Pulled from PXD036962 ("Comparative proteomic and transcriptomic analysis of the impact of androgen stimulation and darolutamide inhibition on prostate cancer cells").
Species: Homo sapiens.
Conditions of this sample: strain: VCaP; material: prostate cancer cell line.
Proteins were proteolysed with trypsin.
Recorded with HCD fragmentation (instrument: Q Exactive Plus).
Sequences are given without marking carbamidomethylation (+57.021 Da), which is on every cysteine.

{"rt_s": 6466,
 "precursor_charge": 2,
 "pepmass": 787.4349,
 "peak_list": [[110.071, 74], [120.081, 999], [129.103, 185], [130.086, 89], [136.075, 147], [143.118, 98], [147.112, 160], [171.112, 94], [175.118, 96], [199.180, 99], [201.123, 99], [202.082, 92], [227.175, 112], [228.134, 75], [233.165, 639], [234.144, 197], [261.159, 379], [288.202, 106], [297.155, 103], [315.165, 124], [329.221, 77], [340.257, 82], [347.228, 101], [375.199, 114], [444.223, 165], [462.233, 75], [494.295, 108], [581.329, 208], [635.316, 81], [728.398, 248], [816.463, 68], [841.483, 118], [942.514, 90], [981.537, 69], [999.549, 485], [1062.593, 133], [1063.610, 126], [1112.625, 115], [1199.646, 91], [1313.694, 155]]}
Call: FLNSLGTIFSFISK
Chance of being right: 99%
Could also be: none found
Modified residues: none
Theoretical neutral mass: 1572.8552 Da
Share of listed intensity explained: 83%
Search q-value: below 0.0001
Species: Homo sapiens
Neutral mass: 1572.855 Da
Order not fixed by the main ion series: F1-L2
What each peak is: imm(F) 120.081; y1-H2O 129.103; y1-NH3 130.086; internal LG-CO 143.118; y1 147.112; internal LG 171.112; internal SL 201.123; internal NS 202.082; internal LN 228.134; a2 233.165; y2 234.144; b2 261.159; internal LNS-H2O 297.155; internal LNS 315.165; y3-H2O 329.221; y3 347.228; b3 375.199; b4-H2O 444.223; b4 462.233; y4 494.295; y5 581.329; y6 728.398; y7 841.483; y8 942.514; y9-H2O 981.537; y9 999.549; y10 1112.625; y11 1199.646; y12 1313.694